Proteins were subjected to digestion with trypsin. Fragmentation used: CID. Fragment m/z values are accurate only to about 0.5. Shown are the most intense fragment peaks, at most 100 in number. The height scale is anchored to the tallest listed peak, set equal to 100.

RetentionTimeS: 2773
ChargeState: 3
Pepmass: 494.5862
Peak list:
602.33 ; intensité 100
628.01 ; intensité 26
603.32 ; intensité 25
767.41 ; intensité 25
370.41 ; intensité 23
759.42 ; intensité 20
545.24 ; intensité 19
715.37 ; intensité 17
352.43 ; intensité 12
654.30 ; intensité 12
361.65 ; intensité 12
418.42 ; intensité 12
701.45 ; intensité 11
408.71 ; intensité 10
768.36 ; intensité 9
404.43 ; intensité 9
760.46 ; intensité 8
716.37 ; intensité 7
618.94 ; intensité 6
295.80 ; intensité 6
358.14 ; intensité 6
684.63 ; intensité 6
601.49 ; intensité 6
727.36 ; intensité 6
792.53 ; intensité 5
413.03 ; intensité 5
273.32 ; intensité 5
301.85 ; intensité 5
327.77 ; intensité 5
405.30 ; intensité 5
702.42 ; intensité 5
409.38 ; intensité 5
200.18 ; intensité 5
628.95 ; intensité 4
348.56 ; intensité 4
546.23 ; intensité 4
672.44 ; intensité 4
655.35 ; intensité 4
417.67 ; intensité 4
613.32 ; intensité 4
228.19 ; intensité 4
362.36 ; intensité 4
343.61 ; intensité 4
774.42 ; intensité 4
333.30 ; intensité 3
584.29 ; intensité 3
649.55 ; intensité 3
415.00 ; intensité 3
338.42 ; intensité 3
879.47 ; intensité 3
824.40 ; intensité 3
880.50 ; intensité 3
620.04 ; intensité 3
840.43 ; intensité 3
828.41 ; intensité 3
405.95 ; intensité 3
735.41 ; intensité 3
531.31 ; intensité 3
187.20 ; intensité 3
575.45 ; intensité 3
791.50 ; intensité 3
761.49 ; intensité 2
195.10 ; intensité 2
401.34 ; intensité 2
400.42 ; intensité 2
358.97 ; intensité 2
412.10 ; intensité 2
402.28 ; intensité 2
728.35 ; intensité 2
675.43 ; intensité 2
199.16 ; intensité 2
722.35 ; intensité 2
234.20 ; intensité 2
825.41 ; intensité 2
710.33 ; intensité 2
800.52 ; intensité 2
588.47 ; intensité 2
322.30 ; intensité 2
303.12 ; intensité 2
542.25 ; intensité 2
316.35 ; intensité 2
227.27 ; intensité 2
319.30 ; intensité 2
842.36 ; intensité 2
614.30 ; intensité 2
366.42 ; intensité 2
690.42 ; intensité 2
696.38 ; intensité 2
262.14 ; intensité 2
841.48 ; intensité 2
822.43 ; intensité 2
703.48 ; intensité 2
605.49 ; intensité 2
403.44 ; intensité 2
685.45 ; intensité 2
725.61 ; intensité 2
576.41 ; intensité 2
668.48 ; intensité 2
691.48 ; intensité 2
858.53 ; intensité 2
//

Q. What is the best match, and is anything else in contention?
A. LAHQGM(ox)ILGPDGEK (confidence 99%)

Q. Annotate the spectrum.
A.
545.24: y5
546.23: y5+i
584.29: y6-H2O
602.33: y6
603.32: y6+i
654.30: b6
655.35: b6+i
715.37: y7
716.37: y7+i
767.41: b7
768.36: b7+i
828.41: y8

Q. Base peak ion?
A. m/z 602.33 corresponds to y6, i.e. the last 6 residues (GPDGEK), charge 1+.

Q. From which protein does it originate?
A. Leucine--tRNA ligase (leuS, Q6MQU3, Bdellovibrio bacteriovorus), residues 556 to 569.

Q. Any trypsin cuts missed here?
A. Zero missed sites.

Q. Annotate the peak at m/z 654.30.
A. m/z 654.30 represents b6, namely the first 6 residues (LAHQGM), charge 1+.